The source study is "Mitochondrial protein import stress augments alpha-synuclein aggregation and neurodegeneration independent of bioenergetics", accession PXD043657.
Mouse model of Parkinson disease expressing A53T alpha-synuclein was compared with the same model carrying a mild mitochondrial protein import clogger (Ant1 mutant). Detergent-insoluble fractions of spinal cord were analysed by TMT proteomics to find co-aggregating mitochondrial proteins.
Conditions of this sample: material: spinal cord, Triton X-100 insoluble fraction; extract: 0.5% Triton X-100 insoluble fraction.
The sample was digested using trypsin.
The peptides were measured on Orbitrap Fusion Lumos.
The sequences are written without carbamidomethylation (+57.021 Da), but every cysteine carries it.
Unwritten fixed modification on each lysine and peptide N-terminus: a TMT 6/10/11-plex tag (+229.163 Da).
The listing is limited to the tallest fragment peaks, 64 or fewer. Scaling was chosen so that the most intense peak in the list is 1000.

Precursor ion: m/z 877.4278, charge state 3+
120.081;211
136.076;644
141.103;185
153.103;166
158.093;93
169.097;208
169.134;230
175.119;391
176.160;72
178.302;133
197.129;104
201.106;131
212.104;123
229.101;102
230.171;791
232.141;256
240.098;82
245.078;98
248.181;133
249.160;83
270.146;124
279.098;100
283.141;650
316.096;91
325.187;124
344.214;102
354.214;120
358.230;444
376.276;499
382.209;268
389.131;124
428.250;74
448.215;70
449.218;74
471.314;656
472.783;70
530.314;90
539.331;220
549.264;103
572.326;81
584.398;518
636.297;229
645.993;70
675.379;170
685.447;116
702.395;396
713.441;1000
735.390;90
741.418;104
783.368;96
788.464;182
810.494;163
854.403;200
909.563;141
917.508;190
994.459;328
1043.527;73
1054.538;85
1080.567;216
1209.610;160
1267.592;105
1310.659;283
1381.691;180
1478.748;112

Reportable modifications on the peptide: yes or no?
Yes. The peptide carries the following: oxidation on M13.

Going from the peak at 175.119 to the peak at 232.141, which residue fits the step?
The peaks are 57.022 apart, matching glycine (G) with residue mass 57.021.

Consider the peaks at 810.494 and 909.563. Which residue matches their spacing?
A gap of 99.069 fits valine (V), residue mass 99.068.

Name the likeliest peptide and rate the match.
QLIEPVQYDEQGM(ox)AFSTSEGR (confidence 0.99)

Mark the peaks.
120.081: Imm-F, 136.076: Imm-Y, 158.093: y(1)-NH3, 175.119: y(1), 230.171: tag ion, 232.141: y(2), 325.187: int. PVQ, 358.230: b(1), 448.215: y(4), 471.314: b(2), 549.264: y(5), 584.398: b(3), 636.297: y(6), 685.447: a(4), 713.441: b(4), 783.368: y(7), 810.494: b(5), 854.403: y(8), 909.563: b(6), 994.459: y(10)-CH4SO

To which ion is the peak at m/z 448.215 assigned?
The ion observed at m/z 448.215 is y(4). It represents the last 4 residues (SEGR), charge 1+.

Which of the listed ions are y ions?
y1, y2, y4, y5, y6, y7 and y8.